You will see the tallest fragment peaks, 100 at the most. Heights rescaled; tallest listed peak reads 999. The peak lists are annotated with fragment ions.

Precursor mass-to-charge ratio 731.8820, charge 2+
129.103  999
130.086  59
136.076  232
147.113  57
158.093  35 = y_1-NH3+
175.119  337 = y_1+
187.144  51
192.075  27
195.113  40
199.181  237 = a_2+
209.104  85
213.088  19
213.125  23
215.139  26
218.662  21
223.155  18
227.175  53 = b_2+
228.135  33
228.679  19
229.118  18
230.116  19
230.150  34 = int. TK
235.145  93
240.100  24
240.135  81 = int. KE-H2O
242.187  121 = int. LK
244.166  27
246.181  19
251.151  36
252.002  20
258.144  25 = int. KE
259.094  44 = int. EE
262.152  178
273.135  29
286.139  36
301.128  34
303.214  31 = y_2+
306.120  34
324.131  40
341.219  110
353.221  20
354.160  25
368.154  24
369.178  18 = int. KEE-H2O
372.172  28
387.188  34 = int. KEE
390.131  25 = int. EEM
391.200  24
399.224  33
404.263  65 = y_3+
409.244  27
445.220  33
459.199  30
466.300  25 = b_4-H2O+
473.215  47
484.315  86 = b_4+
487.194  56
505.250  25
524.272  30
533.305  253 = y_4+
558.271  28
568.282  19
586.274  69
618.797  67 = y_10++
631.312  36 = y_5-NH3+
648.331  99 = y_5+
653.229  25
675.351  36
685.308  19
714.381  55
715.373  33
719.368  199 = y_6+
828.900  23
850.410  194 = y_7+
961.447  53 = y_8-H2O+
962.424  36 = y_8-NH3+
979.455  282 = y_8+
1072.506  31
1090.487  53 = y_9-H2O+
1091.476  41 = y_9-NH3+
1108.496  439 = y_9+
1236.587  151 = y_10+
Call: ILKEEMADETKR [very high]
Monoisotopic mass: 1461.7497 Da; Explained intensity: 50%; Organism: Proteus mirabilis; Order taken from the database: none

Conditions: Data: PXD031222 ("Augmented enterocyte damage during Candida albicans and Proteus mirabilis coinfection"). Species in the dataset: Candida albicans and Proteus mirabilis HI4320. Sample details: strain: HI4320; medium: KBM cell culture medium; treatment: none (unconditioned medium); time: 5 h. Proteins were digested with trypsin. Acquired on Q Exactive HF.